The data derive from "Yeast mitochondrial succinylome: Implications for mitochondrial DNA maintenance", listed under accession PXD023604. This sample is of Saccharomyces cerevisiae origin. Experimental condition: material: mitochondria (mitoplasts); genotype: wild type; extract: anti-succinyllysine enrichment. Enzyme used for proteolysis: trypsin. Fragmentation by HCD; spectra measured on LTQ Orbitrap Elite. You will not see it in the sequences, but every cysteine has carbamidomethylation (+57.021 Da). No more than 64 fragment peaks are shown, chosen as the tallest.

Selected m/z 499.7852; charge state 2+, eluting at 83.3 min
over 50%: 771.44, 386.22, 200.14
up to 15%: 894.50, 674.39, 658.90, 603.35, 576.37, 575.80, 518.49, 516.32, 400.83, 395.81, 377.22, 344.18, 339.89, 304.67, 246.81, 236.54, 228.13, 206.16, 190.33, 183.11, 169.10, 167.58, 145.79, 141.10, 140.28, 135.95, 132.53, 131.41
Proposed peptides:
* NLPASEVLR (99%)
Monoisotopic mass: 997.5556 Da | Precursor error: +0.2 ppm | Matched intensity: 87% | Bond coverage: 4 of 8 | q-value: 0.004 | From protein: Acetolactate synthase small subunit, mitochondrial (ILV6, P25605) | Organism: Saccharomyces cerevisiae | Neutral mass: 997.556 Da | Cleavage: one end was not made by the enzyme | Order not shown by the fragments: N1-L2, E6-R9
Ion assignments: 141.10 int PA-CO, 169.10 int PA, 200.14 a2, 228.13 b2, 377.22 y7-H2O++, 386.22 y7++, 516.32 y4, 603.35 y5, 674.39 y6, 771.44 y7